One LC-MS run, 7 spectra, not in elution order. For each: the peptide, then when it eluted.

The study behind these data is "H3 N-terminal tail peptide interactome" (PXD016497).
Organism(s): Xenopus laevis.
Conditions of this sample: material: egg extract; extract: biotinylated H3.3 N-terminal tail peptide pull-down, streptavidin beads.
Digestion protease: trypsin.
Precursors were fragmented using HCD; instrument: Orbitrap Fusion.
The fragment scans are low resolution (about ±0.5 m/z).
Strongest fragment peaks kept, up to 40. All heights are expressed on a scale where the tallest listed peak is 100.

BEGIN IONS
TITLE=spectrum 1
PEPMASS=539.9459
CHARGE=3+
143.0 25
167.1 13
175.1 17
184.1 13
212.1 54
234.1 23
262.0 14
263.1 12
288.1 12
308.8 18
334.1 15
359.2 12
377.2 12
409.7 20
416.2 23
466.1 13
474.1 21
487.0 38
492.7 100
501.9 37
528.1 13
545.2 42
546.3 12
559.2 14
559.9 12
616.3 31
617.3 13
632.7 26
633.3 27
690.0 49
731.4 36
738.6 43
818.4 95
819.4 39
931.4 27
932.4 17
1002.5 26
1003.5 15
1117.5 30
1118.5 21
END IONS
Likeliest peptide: AAPNFDALSDAEKLR
Confidence: very strong
Close rivals: none found
Assignments: 143.0 [b2], 175.1 [y1], 212.1 [a3], 288.1 [y2], 308.8 [y5(2+) or b6(2+)], 409.7 [y7(2+)], 416.2 [y3], 466.1 [y8(2+)], 501.9 [y9(2+) or b10(2+)], 545.2 [y4], 546.3 [y4 13C], 559.2 [y10(2+)], 616.3 [y5], 617.3 [y5 13C], 632.7 [y11(2+)], 690.0 [y12(2+)], 731.4 [y6], 738.6 [y13(2+)], 818.4 [y7], 819.4 [y7 13C], 931.4 [y8], 932.4 [y8 13C], 1002.5 [y9 or b10], 1117.5 [y10], 1118.5 [y10 13C]
Elution time: 50.9 minutes

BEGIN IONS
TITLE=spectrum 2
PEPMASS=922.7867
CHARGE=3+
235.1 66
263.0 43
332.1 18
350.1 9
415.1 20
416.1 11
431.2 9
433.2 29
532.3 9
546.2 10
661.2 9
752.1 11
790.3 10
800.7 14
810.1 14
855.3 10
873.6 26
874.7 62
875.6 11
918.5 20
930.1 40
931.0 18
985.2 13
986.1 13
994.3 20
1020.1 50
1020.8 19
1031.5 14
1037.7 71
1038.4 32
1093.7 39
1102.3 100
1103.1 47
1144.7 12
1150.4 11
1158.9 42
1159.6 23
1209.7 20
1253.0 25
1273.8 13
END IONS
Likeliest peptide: DFSTIESQLQDTQELLQEETRQK
Confidence: very strong
Close rivals: none found
Assignments: 235.1 [a2], 263.0 [b2], 332.1 [b3-18], 350.1 [b3], 431.2 [y3], 433.2 [b4-18], 532.3 [y4], 546.2 [b5-18], 661.2 [y5], 752.1 [y12(2+)], 790.3 [y6], 873.6 [y14(2+)], 918.5 [y7], 930.1 [y15(2+)], 994.3 [y16(2+)], 1031.5 [y8], 1037.7 [y17(2+)], 1102.3 [y18(2+)], 1144.7 [y9], 1158.9 [y19(2+)], 1159.6 [b20-18(2+)], 1253.0 [y21(2+)], 1273.8 [y10]
Elution time: 95.7 minutes

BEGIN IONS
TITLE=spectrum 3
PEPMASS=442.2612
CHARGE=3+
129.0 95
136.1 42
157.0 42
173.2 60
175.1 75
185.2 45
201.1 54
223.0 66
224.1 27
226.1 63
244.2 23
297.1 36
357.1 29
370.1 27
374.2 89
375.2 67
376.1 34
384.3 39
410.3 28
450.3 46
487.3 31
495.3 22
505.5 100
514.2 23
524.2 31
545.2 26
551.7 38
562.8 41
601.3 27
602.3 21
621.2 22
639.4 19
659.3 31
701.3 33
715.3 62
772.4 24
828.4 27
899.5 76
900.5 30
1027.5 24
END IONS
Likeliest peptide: LSPQALNNIAKR
Confidence: very strong
Close rivals: none found
Assignments: 157.0 [y1-18], 173.2 [a2], 175.1 [y1], 201.1 [b2], 244.2 [y4(2+)], 357.1 [y3-17], 374.2 [y3], 450.3 [y8(2+)], 487.3 [y4], 514.2 [y9(2+)], 562.8 [y10(2+)], 601.3 [y5], 715.3 [y6], 828.4 [y7], 899.5 [y8], 900.5 [y8 13C], 1027.5 [y9]
Elution time: 18.0 minutes

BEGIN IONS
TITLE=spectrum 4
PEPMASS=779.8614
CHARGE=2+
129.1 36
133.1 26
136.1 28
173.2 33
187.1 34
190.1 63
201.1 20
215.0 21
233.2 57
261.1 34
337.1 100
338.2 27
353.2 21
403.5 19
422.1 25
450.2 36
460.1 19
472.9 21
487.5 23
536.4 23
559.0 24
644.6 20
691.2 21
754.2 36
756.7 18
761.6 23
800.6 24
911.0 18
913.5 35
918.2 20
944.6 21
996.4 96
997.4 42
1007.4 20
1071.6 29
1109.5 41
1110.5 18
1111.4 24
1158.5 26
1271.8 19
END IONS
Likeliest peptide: (ac)-M(ox)FLINQYMGGGGGR
Confidence: very strong
Close rivals: none found
Assignments: 136.1 [immonium Y], 190.1 [b1], 215.0 [y2-17], 337.1 [b2], 422.1 [a3], 450.2 [b3], 460.1 [y6], 754.2 [y8], 996.4 [y10], 997.4 [y10 13C], 1109.5 [y11], 1110.5 [y11 13C]
Elution time: 104.1 minutes

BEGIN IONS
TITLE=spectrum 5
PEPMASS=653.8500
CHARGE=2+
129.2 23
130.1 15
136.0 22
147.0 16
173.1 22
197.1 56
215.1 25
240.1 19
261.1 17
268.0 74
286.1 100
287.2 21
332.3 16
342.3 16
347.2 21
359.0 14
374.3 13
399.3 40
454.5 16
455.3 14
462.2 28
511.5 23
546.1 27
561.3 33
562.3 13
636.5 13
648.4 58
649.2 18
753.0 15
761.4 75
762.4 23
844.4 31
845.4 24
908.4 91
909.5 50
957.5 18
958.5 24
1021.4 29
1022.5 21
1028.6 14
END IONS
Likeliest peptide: (ac)-ATAIM(ox)LSVDSIK
Confidence: very strong
Close rivals: none found
Assignments: 129.2 [y1-18], 147.0 [y1], 197.1 [b2-18], 215.1 [b2], 268.0 [b3-18], 286.1 [b3], 347.2 [y3], 399.3 [b4], 462.2 [y4], 511.5 [y9(2+)], 546.1 [b5], 561.3 [y5], 562.3 [y5 13C], 648.4 [y6], 649.2 [y6 13C], 761.4 [y7], 762.4 [y7 13C], 908.4 [y8], 909.5 [y8 13C], 1021.4 [y9], 1022.5 [y9 13C]
Elution time: 90.7 minutes

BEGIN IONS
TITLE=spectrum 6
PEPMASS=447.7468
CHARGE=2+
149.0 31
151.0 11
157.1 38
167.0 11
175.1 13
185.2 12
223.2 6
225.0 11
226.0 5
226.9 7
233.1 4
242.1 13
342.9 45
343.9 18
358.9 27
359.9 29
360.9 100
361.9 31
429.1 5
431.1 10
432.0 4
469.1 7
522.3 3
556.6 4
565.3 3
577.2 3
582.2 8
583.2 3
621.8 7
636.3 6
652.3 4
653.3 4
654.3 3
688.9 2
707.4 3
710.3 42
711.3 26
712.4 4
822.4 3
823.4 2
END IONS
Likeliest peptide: ALGALYMR
Confidence: very strong
Close rivals: none found
Assignments: 157.1 [a2], 167.0 [b2-18], 175.1 [y1], 185.2 [b2], 242.1 [b3], 469.1 [y3], 565.3 [y4-17], 582.2 [y4], 583.2 [y4 13C], 636.3 [y5-17], 653.3 [y5], 710.3 [y6]
Elution time: 36.9 minutes

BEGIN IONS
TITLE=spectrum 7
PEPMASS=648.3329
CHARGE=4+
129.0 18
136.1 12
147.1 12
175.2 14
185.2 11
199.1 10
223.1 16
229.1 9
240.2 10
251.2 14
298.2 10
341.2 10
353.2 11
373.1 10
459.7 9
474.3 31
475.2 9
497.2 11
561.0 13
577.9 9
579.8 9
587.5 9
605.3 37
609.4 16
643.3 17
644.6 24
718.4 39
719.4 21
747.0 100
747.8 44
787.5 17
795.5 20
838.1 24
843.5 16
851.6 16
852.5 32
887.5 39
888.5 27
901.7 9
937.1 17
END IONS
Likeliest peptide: HIMDQRPLEEGEGPIAVIMTPTR
Confidence: very strong
Close rivals: none found
Assignments: 175.2 [y1], 223.1 [a2], 251.2 [b2], 373.1 [y3], 474.3 [y4], 475.2 [y4 13C], 497.2 [b4], 561.0 [b9(2+)], 605.3 [y5], 643.3 [y12(2+)], 718.4 [y6], 719.4 [y6 13C], 747.0 [b13(2+)], 795.5 [b14(2+)], 887.5 [b16(2+)], 888.5 [y8], 937.1 [b17(2+)]
Elution time: 67.1 minutes